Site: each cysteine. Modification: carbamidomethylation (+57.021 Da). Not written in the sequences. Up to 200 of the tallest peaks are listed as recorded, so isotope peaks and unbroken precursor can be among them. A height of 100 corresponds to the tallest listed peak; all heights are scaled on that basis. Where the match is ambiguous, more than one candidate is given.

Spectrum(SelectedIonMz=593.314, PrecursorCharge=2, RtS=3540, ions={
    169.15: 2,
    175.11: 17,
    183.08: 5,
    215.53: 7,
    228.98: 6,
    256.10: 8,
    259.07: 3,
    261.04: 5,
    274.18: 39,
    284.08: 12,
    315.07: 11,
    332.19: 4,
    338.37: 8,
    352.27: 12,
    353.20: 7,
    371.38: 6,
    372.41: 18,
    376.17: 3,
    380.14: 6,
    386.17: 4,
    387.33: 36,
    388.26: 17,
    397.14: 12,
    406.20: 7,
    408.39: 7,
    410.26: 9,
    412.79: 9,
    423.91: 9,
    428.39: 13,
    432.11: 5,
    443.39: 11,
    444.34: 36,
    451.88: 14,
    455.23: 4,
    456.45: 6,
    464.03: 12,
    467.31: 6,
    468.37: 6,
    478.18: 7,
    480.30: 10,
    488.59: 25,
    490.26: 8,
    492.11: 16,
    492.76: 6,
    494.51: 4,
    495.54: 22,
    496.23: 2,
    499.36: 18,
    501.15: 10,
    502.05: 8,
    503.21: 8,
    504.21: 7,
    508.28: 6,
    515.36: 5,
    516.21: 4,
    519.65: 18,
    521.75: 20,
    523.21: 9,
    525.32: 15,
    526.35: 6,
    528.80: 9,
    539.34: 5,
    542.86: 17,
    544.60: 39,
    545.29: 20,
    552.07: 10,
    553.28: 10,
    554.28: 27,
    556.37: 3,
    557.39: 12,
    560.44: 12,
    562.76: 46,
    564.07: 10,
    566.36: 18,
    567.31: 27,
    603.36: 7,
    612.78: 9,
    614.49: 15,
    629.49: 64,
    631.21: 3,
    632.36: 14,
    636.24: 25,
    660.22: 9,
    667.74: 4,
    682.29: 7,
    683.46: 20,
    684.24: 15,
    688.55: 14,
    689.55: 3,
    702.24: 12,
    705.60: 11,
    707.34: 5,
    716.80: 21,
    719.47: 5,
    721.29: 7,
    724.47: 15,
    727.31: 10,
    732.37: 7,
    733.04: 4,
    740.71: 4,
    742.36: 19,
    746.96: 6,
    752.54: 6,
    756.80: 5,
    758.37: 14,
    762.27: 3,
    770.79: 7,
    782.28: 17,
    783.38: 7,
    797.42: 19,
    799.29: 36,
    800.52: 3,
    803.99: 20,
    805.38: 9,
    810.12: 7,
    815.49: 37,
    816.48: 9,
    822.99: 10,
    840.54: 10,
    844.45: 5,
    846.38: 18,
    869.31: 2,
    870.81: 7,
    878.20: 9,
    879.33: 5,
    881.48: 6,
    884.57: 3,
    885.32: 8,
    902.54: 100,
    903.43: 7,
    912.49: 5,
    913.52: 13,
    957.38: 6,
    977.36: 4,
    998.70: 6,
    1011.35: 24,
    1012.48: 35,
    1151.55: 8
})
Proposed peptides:
1. [+27.9949]-AAISGENAGLVR, 0.85
Molecular formula: C49H84N16O18
Explained intensity: 29%
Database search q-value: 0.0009
Order not fixed by the main ion series: A1-I3
Labelled peaks: y1 at 175.11, y2 at 274.18, b3 at 284.08, y3 at 387.33, b5-H2O at 410.26, b5 at 428.39, y4 at 444.34, y9(2+) at 451.88, y5 at 515.36, b6-H2O at 539.34, b6 at 557.39, y6 at 629.49, b8 at 742.36, y7 at 758.37, y8-H2O at 797.42, b9 at 799.29, y8 at 815.49, y8 M+1 at 816.48, y9 at 902.54, y9 M+1 at 903.43, b10 at 912.49

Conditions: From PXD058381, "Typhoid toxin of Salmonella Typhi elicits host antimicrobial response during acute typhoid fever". Taxonomy: Homo sapiens. Sample details: material: blood plasma, immunodepleted of 14 abundant proteins. The protease used was trypsin. MS/MS on LTQ Orbitrap Elite, fragmentation by CID. Low-resolution MS/MS; allow 0.5 m/z on fragment masses.